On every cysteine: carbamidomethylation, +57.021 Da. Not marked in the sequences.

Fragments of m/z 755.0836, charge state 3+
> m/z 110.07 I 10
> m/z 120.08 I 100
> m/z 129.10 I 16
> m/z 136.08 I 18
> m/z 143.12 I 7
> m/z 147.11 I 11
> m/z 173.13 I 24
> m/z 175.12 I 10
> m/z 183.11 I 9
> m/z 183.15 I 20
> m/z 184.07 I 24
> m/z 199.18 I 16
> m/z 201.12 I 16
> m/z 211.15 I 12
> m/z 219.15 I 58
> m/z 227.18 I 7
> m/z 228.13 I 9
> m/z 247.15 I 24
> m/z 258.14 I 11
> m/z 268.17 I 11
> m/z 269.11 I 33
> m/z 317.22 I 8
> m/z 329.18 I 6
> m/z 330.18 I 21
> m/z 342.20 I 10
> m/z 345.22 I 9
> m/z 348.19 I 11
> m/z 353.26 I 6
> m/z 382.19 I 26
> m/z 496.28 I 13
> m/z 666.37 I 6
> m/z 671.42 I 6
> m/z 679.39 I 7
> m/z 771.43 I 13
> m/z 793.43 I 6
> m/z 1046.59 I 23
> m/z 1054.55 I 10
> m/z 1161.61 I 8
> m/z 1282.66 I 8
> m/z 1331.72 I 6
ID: FVTVGAFPIGIDPEKFVEGLK, probability 0.90
Elemental formula: C109H167N23O29 | Monoisotopic mass: 2262.2300 Da | Mass error: -0.5 ppm | Backbone bonds with an ion: 8 of 20 | Protein match: Trehalose-6-phosphate synthase (NCU09715, Q7S2R1) | Observed mass: 2262.229 Da
Ion assignments:
120.08  imm F
219.15  a2
173.13  internal-VT-CO
247.15  b2
1046.59  y9
330.18  b3-H2O
183.15  internal-PI-CO
201.12  internal-VT
129.10  y1-H2O
771.43  y14²⁺
496.28  internal-PIGID
211.15  internal-PI
348.19  b3
147.11  y1
268.17  internal-PIG
258.14  internal-EK
183.11  internal-VT-H2O
228.13  internal-VGA
317.22  y3
1161.61  y10
1331.72  y12
666.37  y12²⁺
329.18  internal-TVGA

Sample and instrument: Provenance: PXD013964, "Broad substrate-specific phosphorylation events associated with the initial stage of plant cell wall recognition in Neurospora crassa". Biological source: Neurospora crassa. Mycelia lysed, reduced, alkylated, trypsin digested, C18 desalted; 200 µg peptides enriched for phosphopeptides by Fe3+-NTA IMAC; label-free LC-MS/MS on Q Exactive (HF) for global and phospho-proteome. Recorded for this sample: strain: FGSC 2489; genotype: wild type; medium: Vogel's salts, pre-grown on 2% sucrose; treatment: cellobiose; dose: 0.5%; time: 2 minute. Proteins were proteolysed with trypsin.